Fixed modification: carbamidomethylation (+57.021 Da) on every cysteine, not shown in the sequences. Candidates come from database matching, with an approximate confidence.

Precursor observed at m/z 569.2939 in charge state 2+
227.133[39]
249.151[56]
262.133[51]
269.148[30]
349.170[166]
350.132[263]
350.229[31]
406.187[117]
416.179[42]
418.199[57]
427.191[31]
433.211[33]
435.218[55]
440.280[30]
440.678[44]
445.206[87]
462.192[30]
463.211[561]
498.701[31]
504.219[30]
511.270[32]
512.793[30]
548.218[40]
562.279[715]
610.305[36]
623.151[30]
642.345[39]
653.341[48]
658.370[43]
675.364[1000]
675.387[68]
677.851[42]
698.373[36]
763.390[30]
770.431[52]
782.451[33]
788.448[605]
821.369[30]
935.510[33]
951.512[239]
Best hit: GEYILVGGSDK
Confidence: high, 99%
PTMs: none
Formula: C50H80N12O18
Share of listed intensity explained: 79%
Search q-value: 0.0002
Measured neutral mass: 1136.573 Da
Stretches of unproven order: G1-E2, D10-K11
Peak identities: 262.133 (y2), 349.170 (y3), 350.132 (b3), 406.187 (y4), 435.218 (a4), 445.206 (b4-H2O), 463.211 (b4), 562.279 (y6), 675.364 (b6), 770.431 (y8-H2O), 788.448 (y8), 951.512 (y9)

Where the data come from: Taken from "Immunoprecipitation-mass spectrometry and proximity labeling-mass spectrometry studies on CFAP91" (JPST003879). The sample material stems from Mus musculus. Sample details: method: nanoLC-MS/MS, timsTOF Pro. Proteolysis: trypsin.